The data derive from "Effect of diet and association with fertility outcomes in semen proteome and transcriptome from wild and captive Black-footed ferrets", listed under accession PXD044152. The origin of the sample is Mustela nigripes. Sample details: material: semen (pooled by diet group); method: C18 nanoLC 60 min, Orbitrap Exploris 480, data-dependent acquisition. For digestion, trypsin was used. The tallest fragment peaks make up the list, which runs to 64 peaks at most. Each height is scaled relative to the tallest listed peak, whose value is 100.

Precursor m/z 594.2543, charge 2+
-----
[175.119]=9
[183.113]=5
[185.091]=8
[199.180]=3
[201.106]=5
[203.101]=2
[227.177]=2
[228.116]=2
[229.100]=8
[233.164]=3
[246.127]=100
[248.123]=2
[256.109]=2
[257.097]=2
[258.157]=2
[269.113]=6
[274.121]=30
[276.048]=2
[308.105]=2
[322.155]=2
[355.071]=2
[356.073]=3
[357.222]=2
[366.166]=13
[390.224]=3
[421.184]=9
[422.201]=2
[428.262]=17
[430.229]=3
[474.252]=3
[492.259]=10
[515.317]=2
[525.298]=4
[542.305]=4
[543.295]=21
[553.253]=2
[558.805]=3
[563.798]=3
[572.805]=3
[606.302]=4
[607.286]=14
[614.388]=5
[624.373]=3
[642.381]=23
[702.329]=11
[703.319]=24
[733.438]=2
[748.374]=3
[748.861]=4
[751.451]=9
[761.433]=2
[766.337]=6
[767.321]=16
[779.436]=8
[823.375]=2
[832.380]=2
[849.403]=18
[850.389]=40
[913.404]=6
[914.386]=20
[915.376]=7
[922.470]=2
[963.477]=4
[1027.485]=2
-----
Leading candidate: C(cam)LFC(cam)N(deam)AVM(ox)R
Probability correct: 99%
Monoisotopic mass: 1186.4933 Da | Bond coverage: 6 of 8 | Measured neutral mass: 1186.494 Da
Labelled peaks: 175.119 y1; 246.127 a2; 256.109 b2-H2O; 258.157 y2-CH4SO; 274.121 b2; 322.155 y2; 357.222 y3-CH4SO; 428.262 y4-CH4SO; 474.252 y4-H2O; 492.259 y4; 607.286 y5; 703.319 y6-CH4SO; 767.321 y6; 850.389 y7-CH4SO; 914.386 y7; 963.477 y8-CH4SO